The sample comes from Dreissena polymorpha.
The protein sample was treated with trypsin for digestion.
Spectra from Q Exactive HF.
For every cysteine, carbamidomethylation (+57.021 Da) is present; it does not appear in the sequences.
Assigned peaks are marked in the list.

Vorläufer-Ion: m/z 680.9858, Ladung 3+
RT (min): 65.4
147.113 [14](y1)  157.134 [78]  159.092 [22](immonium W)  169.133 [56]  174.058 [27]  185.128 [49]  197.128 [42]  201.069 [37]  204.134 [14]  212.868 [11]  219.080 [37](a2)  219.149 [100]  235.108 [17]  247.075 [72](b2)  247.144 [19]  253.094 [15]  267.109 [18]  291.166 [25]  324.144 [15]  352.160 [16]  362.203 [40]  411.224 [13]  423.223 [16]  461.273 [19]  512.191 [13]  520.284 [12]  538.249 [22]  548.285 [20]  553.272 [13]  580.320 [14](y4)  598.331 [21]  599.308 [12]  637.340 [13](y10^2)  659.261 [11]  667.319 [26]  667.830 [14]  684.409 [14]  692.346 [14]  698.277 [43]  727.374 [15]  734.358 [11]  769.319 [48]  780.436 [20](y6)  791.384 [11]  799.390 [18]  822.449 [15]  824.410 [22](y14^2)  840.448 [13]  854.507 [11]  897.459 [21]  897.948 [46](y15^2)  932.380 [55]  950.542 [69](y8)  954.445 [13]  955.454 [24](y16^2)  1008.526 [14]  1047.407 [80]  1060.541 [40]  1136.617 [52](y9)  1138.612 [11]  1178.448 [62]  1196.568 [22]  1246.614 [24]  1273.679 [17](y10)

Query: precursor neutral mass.
2039.936 Da, found by subtracting 1.00728 from the m/z and multiplying the difference by 3.

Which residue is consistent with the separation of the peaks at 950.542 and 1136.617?
The step is 186.075; tryptophan (W) has residue mass 186.079 and matches it.

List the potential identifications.
MDFGGMEHWGLVTYNRK, very strong
Looks chimeric with: FVPVVDHWGYIEHVASGK [z=3] - y2 204.134, b2 247.144, y3 291.166, y4 362.203, y5 461.273, y6 598.331, y7 727.374, y10 1060.541, y11 1246.614